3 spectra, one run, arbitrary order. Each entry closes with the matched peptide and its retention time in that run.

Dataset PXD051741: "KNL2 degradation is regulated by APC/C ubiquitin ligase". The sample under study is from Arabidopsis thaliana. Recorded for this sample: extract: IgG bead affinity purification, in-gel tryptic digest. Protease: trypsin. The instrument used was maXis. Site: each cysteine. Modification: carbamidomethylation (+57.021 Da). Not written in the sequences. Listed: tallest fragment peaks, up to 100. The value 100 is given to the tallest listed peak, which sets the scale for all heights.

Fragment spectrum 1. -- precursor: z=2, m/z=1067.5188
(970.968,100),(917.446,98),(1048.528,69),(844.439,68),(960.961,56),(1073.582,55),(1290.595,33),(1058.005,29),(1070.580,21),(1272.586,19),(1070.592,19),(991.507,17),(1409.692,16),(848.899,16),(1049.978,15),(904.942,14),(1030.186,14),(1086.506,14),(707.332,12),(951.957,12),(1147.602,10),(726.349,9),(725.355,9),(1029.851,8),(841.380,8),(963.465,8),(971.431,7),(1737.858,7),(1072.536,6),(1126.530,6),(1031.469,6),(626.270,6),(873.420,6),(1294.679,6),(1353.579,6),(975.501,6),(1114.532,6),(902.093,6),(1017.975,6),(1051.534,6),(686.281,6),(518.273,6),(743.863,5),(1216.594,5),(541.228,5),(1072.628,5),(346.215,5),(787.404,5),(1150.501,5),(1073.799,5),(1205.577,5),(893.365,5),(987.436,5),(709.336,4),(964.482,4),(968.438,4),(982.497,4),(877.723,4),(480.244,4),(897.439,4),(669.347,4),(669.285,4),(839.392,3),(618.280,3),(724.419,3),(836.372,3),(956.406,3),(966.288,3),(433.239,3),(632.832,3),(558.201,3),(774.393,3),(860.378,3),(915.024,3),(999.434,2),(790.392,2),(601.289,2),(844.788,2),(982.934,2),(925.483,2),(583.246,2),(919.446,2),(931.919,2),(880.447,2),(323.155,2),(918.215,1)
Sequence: VNSPPTEDFVGFPTQEEIK - near certain
Peak identities:
707.332  b(7)-H2O
844.439  y(7)
917.446  y(16)^2
951.957  y(17)-H2O^2
960.961  y(17)^2
987.436  b(9)
991.507  y(8)
1017.975  y(18)^2
1048.528  y(9)
1086.506  b(10)
1147.602  y(10)
1272.586  b(12)-H2O
1290.595  b(12)
1409.692  y(12)
Eluted at 51.5 min

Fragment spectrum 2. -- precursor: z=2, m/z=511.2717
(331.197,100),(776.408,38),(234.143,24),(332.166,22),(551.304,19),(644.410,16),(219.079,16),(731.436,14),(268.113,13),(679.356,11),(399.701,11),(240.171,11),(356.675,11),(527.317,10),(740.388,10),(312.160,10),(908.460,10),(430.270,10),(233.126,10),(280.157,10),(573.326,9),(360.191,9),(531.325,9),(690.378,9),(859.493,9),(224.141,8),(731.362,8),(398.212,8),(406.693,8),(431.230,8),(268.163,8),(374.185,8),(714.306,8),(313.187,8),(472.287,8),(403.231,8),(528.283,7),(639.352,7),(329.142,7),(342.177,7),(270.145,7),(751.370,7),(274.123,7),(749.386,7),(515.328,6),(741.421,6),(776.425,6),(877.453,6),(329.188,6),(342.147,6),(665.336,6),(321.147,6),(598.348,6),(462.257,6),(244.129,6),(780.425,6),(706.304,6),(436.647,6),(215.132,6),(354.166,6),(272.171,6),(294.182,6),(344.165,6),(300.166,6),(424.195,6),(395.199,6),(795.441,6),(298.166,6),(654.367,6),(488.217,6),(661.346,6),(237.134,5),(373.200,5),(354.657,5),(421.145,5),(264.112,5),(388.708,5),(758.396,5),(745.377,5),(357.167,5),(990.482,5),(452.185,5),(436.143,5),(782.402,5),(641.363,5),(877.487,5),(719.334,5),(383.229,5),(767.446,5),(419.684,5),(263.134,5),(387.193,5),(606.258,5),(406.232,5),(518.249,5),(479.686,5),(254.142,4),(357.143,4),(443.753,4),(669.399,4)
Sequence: AM(ox)LYPVPSK - near certain
Peak identities:
219.079  b(2)
234.143  y(2)
268.163  b(3)-CH4SO
294.182  int. PVP
313.187  y(3)-H2O
331.197  y(3)
332.166  b(3)
360.191  int. YPV
430.270  y(4)
431.230  b(4)-CH4SO
527.317  y(5)
528.283  b(5)-CH4SO
690.378  y(6)
Eluted at 29.0 min

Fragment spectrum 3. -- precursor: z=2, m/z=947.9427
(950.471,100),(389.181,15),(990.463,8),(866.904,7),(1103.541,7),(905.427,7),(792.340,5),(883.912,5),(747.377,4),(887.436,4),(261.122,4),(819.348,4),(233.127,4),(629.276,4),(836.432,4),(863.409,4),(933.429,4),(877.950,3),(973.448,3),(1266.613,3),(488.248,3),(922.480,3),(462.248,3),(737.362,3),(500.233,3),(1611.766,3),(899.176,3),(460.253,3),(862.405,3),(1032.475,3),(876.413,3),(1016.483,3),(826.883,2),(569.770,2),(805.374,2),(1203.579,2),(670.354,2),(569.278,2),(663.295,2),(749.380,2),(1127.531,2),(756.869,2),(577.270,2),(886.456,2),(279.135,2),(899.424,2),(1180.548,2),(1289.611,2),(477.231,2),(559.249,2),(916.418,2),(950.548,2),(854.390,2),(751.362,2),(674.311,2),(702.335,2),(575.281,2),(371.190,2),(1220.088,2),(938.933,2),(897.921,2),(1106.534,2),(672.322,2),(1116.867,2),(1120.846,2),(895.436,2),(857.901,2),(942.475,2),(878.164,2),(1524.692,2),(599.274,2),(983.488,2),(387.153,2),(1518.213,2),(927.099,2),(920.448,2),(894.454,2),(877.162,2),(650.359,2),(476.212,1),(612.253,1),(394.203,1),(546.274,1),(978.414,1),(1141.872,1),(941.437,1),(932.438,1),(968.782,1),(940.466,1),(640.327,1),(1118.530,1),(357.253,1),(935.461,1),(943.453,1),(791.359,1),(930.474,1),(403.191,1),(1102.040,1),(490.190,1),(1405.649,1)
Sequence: LEQEEYIQDGIDWTR - near certain
Peak identities:
371.190  b(3)
462.248  y(3)
500.233  b(4)
577.270  y(4)
612.253  b(5)-NH3
629.276  b(5)
747.377  y(6)
792.340  b(6)
826.883  y(13)^2
862.405  y(7)
905.427  b(7)
938.933  p-H2O^2
973.448  y(8)-NH3
990.463  y(8)
1103.541  y(9)
1266.613  y(10)
1524.692  y(12)
Eluted at 51.8 min